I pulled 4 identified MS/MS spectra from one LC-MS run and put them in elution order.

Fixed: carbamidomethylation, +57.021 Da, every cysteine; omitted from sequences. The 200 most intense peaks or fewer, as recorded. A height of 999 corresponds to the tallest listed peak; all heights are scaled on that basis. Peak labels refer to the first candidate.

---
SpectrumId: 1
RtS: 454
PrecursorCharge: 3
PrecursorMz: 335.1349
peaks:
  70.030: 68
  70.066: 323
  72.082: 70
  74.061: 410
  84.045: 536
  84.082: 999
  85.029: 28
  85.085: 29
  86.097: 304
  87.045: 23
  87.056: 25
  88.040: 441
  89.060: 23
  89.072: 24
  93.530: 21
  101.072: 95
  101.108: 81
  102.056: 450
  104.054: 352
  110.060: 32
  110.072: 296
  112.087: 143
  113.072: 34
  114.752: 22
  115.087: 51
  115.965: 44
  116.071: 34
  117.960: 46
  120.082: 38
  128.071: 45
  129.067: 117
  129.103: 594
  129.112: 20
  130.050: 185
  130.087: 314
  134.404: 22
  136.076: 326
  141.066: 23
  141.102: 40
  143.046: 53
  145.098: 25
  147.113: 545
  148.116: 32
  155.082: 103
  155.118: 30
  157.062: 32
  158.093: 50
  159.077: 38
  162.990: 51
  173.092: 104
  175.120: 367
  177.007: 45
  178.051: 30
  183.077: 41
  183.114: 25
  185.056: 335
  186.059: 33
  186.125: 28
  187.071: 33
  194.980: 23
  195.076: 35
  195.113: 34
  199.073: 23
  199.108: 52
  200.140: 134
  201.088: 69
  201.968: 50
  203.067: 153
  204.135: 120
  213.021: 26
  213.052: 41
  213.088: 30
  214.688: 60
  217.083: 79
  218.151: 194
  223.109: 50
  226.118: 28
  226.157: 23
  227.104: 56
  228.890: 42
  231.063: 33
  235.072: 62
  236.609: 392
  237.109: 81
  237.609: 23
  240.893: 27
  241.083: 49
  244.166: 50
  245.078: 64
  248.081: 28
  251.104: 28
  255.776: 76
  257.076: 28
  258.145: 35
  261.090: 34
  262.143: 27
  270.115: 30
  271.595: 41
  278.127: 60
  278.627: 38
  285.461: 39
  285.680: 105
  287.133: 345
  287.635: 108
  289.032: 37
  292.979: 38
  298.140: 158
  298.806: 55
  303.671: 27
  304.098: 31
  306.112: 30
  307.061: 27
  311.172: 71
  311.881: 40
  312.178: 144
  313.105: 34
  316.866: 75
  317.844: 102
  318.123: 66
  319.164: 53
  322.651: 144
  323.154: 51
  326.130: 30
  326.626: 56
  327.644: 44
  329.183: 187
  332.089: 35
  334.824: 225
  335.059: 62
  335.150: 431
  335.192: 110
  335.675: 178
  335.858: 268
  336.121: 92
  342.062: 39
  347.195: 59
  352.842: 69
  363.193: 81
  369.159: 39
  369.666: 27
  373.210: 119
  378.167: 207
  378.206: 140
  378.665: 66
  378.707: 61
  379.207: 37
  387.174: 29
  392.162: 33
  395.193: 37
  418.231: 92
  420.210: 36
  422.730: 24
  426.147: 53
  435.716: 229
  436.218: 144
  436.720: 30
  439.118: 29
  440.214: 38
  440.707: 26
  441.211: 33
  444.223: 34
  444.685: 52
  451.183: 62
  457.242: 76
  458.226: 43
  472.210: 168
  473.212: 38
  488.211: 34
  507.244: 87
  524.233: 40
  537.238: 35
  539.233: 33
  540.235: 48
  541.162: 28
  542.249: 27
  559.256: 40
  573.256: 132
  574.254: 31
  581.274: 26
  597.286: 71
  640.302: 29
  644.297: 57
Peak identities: 175.120 -> y1, 472.210 -> y3, 236.609 -> y3 2+, 573.256 -> y4, 287.133 -> y4 2+, 644.297 -> y5, 322.651 -> y5 2+, 387.174 -> y6 2+, 444.685 -> y7 2+, 231.063 -> b2, 158.093 -> y1-NH3, 318.123 -> y2-NH3, 278.127 -> y4-H2O 2+, 378.167 -> y6-H2O 2+, 213.052 -> b2-H2O, 88.040 -> a1, 203.067 -> a2, 74.061 -> T immonium, 84.045 -> E-H2O immonium, 102.056 -> E immonium, 110.072 -> H immonium, 112.087 -> R-NH3 immonium, 129.112 -> R immonium, 237.109 -> y3 2+ isotope, 237.609 -> y3 2+ 2nd isotope, 278.627 -> y4-H2O 2+ isotope, 287.635 -> y4 2+ isotope, 323.154 -> y5 2+ isotope, 378.665 -> y6-H2O 2+ isotope, 473.212 -> y3 isotope, 574.254 -> y4 isotope
Possible identities:
1. DDEATHCR 0.99
Share of listed intensity explained: 28% | Bonds covered: 6 of 7

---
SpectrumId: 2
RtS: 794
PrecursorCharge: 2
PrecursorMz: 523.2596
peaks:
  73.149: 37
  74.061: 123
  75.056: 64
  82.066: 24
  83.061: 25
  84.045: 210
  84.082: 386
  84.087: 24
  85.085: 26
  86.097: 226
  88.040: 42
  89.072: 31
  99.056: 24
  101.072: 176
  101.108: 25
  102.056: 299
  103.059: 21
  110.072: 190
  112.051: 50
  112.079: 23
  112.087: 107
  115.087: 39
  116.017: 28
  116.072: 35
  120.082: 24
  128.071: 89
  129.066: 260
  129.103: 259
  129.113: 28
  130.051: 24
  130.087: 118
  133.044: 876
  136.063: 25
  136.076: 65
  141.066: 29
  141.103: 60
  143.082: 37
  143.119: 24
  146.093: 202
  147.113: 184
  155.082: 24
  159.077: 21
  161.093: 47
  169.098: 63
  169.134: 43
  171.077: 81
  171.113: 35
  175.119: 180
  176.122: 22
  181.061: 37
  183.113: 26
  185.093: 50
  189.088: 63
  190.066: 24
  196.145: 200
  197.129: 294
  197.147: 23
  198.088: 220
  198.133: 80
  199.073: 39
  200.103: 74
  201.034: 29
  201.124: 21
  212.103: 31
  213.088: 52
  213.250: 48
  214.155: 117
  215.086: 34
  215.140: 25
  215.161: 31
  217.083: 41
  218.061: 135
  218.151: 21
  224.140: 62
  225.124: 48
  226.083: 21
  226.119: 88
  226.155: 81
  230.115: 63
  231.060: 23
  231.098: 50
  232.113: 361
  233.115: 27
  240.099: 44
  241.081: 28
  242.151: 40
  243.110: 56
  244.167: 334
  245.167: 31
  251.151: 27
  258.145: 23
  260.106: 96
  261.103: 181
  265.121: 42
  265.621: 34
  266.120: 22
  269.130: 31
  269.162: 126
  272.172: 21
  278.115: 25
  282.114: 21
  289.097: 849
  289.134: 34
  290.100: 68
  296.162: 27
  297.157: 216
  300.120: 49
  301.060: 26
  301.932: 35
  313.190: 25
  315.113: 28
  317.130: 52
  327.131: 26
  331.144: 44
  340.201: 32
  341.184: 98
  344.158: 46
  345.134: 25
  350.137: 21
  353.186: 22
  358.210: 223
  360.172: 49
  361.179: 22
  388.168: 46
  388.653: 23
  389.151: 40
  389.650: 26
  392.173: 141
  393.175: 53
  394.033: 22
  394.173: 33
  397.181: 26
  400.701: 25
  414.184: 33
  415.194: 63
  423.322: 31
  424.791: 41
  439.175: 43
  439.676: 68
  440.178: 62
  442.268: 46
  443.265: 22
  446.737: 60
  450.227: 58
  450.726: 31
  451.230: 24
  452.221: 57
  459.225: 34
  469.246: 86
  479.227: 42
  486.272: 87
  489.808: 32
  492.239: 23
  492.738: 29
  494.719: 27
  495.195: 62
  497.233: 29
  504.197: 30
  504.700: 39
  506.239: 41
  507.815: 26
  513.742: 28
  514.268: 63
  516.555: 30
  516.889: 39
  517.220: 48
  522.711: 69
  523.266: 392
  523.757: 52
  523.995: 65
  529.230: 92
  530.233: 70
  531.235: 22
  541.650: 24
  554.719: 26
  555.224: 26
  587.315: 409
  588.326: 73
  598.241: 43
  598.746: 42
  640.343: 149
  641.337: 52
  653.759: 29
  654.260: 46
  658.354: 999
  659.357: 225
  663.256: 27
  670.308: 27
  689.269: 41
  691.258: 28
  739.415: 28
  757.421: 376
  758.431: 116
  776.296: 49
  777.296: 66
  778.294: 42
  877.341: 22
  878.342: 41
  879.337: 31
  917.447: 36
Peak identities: 147.113 -> y1, 244.167 -> y2, 358.210 -> y3, 486.272 -> y4, 587.315 -> y5, 658.354 -> y6, 757.421 -> y7, 917.447 -> y8, 129.066 -> b2, 289.097 -> b3, 388.168 -> b4, 129.103 -> y1-H2O, 130.087 -> y1-NH3, 226.155 -> y2-H2O, 340.201 -> y3-H2O, 341.184 -> y3-NH3, 469.246 -> y4-NH3, 640.343 -> y6-H2O, 739.415 -> y7-H2O, 450.227 -> y8-H2O 2+, 479.227 -> y9-NH3 2+, 101.072 -> a2, 261.103 -> a3, 360.172 -> a4, 317.130 -> internal GCV, 331.144 -> internal CVA, 344.158 -> internal TQN, 415.194 -> internal ATQN, 74.061 -> T immonium, 84.045 -> Q-NH3 immonium, 84.082 -> K-NH3 immonium, 101.108 -> K immonium, 133.044 -> C(cam) immonium, 85.085 -> K-NH3 immonium isotope, 245.167 -> y2 isotope, 290.100 -> b3 isotope, 361.179 -> a4 isotope, 450.726 -> y8-H2O 2+ isotope, 451.230 -> y8-H2O 2+ 2nd isotope, 659.357 -> y6 isotope
Possible identities:
1. AGCVATQNPK 0.99
Share of listed intensity explained: 45% | Bonds covered: 8 of 9

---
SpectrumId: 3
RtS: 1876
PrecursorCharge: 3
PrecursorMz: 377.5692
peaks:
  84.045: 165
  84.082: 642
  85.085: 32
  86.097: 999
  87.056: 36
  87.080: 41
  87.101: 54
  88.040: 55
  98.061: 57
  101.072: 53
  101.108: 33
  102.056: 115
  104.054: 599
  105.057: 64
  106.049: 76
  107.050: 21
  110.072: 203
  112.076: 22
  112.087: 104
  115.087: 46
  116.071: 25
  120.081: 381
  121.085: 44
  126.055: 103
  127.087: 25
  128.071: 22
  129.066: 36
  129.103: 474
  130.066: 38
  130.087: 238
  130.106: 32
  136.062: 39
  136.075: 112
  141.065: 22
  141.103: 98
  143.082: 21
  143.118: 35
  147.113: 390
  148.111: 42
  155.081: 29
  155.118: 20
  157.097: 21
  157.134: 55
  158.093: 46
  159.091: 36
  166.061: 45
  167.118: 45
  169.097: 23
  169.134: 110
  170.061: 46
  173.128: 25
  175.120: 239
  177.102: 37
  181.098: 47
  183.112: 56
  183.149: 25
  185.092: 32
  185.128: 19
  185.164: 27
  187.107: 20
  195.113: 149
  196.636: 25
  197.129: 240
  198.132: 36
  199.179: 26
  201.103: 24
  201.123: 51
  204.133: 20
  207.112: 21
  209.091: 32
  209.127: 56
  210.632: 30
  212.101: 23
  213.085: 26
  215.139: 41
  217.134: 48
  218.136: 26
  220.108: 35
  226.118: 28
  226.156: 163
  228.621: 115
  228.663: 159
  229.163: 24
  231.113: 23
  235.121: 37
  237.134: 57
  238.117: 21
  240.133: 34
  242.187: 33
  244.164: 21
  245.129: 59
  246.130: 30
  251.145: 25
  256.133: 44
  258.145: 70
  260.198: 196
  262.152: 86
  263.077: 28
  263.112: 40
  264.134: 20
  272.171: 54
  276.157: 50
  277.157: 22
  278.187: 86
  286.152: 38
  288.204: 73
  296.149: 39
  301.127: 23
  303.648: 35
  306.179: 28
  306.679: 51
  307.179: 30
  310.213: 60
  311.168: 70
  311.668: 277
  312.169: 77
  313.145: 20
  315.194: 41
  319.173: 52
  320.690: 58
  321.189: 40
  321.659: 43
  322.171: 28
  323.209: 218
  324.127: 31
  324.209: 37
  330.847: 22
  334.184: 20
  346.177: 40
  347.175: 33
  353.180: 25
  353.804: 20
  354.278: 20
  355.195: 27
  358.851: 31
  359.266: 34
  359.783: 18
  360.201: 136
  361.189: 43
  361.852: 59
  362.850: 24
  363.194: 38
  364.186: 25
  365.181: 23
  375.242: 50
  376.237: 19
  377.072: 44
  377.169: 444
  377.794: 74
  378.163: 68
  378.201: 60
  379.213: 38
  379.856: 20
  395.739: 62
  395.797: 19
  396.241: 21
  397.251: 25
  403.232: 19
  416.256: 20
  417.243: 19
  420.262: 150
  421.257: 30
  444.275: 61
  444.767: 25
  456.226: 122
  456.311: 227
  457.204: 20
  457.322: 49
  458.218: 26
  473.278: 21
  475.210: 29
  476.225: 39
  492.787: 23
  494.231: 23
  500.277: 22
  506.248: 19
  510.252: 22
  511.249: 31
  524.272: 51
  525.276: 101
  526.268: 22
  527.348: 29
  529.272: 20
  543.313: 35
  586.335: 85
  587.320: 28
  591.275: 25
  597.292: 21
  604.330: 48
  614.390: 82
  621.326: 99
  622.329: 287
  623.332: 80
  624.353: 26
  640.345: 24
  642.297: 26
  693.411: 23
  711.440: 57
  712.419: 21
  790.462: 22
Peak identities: 147.113 -> y1, 260.198 -> y2, 359.266 -> y3, 228.663 -> y4 2+, 614.390 -> y6, 711.440 -> y7, 226.156 -> b2, 323.209 -> b3, 420.262 -> b4, 210.632 -> b4 2+, 129.103 -> y1-H2O, 130.087 -> y1-NH3, 242.187 -> y2-H2O, 444.275 -> y9-H2O 2+, 444.767 -> y9-NH3 2+, 209.127 -> b2-NH3, 306.179 -> b3-NH3, 403.232 -> b4-NH3, 586.335 -> b6-H2O, 587.320 -> b6-NH3, 101.108 -> a1, 310.213 -> internal PVI, 353.180 -> internal PPSA, 84.082 -> K-NH3 immonium, 86.097 -> L/I immonium, 85.085 -> K-NH3 immonium isotope, 87.101 -> L/I immonium isotope, 130.106 -> y1-H2O isotope, 229.163 -> y4 2+ isotope, 324.209 -> b3 isotope
Possible identities:
1. KPPPPSAPVIK 0.99
Share of listed intensity explained: 31% | Bonds covered: 8 of 10

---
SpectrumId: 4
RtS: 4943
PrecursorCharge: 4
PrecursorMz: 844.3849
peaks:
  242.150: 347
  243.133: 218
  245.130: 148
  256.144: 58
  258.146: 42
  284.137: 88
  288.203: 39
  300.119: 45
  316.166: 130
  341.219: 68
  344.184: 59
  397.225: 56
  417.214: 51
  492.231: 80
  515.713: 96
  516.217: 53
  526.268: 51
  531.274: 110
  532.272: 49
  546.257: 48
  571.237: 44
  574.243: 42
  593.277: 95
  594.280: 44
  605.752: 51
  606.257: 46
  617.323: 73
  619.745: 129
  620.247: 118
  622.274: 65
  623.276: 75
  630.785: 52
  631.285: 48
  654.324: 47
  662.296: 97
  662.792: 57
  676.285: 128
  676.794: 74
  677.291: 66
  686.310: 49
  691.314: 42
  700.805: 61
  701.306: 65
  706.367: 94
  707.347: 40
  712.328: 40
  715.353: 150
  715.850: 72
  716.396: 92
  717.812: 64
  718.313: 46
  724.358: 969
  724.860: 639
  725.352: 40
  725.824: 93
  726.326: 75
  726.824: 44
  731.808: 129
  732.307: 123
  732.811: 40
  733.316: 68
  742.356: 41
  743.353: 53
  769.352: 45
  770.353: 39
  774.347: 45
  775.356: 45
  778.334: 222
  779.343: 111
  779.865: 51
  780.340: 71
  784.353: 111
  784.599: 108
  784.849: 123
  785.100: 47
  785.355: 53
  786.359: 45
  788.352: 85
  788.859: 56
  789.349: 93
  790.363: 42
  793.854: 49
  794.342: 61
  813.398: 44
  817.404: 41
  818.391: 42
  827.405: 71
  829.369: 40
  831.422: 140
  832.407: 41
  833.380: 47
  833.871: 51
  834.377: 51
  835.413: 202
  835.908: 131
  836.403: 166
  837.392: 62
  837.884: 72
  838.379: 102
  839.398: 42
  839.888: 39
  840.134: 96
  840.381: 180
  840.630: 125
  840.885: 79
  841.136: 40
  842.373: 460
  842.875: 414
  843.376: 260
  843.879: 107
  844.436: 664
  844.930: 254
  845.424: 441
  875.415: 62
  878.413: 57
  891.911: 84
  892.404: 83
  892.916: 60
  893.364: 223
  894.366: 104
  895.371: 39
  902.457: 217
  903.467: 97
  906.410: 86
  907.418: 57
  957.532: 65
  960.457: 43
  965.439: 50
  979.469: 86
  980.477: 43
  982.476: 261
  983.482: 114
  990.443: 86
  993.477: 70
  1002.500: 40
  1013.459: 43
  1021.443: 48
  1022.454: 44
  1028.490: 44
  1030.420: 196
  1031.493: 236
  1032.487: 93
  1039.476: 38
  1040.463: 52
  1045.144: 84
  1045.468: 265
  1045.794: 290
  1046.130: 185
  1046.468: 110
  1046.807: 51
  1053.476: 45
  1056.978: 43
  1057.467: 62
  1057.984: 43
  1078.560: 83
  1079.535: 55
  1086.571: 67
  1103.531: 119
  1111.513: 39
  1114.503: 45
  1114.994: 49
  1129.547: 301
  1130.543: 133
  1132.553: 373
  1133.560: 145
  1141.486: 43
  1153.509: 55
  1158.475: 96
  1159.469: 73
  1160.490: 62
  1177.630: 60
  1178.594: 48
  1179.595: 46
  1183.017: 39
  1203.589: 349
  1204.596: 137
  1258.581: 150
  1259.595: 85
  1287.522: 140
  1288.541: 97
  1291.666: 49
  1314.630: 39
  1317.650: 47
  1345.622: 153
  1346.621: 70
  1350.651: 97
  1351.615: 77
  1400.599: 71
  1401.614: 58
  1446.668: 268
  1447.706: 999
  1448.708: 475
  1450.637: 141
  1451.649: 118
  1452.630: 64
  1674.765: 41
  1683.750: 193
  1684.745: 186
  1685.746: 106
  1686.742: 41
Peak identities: 531.274 -> y4, 691.314 -> y5, 778.334 -> y6, 893.364 -> y7, 1030.420 -> y8, 515.713 -> y8 2+, 1158.475 -> y9, 1287.522 -> y10, 1400.599 -> y11, 700.805 -> y11 2+, 793.854 -> y12 2+, 1683.750 -> y13, 842.373 -> y13 2+, 891.911 -> y14 2+, 1056.978 -> y17 2+, 1114.503 -> y18 2+, 1183.017 -> y19 2+, 1045.144 -> y25 3+, 242.150 -> b2, 571.237 -> y9-NH3 2+, 784.849 -> y12-H2O 2+, 833.380 -> y13-H2O 2+, 833.871 -> y13-NH3 2+, 993.477 -> b8-NH3, 1129.547 -> b9-H2O, 623.276 -> b10-NH3 2+, 731.808 -> b12-NH3 2+, 788.352 -> b13-NH3 2+, 1674.765 -> b14-NH3, 837.392 -> b14-H2O 2+, 837.884 -> b14-NH3 2+, 839.888 -> precursor-H2O 4+, 840.134 -> precursor-NH3 4+, 397.225 -> internal PWL, 526.268 -> internal PWLE, 622.274 -> internal PCNHL, 654.324 -> internal PWLEQ, 769.352 -> internal PCNHLF, 516.217 -> y8 2+ isotope, 701.306 -> y11 2+ isotope, 732.307 -> b12-NH3 2+ isotope, 732.811 -> b12-NH3 2+ 2nd isotope, 733.316 -> b12-NH3 2+ 3rd isotope, 770.353 -> internal PCNHLF isotope, 779.343 -> y6 isotope, 780.340 -> y6 2nd isotope, 785.355 -> y12-H2O 2+ isotope, 788.859 -> b13-NH3 2+ isotope, 834.377 -> y13-NH3 2+ isotope, 838.379 -> b14-NH3 2+ isotope, 840.381 -> precursor-NH3 4+ isotope, 840.630 -> precursor-NH3 4+ 2nd isotope, 840.885 -> precursor-NH3 4+ 3rd isotope, 842.875 -> y13 2+ isotope, 843.376 -> y13 2+ 2nd isotope, 843.879 -> y13 2+ 3rd isotope, 894.366 -> y7 isotope, 895.371 -> y7 2nd isotope, 1130.543 -> b9-H2O isotope, 1159.469 -> y9 isotope, 1684.745 -> y13 isotope, 1685.746 -> y13 2nd isotope, 1686.742 -> y13 3rd isotope
Possible identities:
1. QLPCNHLFHDGCIVPWLEQHDSCPVCR 0.90
Share of listed intensity explained: 30% | Bonds covered: 15 of 26

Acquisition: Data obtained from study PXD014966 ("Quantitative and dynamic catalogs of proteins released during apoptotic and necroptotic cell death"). Organism of origin: Homo sapiens. The sample: time: 7 h; method: label-free. The digest was prepared with trypsin. Acquired with HCD fragmentation.